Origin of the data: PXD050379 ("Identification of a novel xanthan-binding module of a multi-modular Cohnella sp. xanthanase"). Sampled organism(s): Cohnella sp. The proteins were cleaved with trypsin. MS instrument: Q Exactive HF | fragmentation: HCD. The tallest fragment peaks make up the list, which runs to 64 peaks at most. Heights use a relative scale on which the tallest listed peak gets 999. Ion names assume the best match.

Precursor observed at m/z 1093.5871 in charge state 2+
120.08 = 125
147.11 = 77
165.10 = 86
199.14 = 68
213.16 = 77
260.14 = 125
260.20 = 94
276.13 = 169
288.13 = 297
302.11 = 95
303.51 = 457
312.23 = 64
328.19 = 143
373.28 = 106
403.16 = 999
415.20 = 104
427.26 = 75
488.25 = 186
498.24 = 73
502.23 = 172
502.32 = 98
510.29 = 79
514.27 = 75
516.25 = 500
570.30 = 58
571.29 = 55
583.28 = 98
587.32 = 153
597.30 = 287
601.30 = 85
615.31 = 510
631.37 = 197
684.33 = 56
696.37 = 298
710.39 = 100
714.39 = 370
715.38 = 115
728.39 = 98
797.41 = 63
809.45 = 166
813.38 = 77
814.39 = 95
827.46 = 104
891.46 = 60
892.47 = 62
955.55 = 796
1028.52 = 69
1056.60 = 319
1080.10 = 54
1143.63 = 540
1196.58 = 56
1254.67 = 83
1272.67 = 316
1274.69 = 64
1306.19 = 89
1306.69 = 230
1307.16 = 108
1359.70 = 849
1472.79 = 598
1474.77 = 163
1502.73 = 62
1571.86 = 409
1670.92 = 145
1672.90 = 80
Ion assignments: 403.16: b3; 1359.70: y12; 955.55: y8; 1472.79: y13; 1143.63: y10; 615.31: b5; 516.25: b4; 1571.86: y14; 714.39: b6; 1056.60: y9; 1272.67: y11; 696.37: b6-H2O; 288.13: b2; 597.30: b5-H2O; 631.37: y5; 488.25: a4; 809.45: b7-H2O; 587.32: a5; 1670.92: y15; 328.19: internal DIV; 260.14: a2; 373.28: y3; 415.20: internal WDI; 827.46: b7; 728.39: y13-NH3++; 502.32: y4; 302.11: internal WD; 260.20: y2; 1254.67: y11-H2O; 147.11: y1; 213.16: internal IV; 427.26: internal DIVV; 514.27: internal WDIV; 498.24: b4-H2O; 199.14: internal VV; 312.23: internal IVV
Candidates:
- TWDIVVLSESTPNIEELLK, 99%
Modifications: none
Chemical formula: C99H160N22O33
Mass error: +3.6 ppm
Share of listed intensity explained: 76%
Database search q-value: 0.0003
Precursor neutral mass: 2185.160 Da
Stretches of unproven order: T1-W2, P12-I14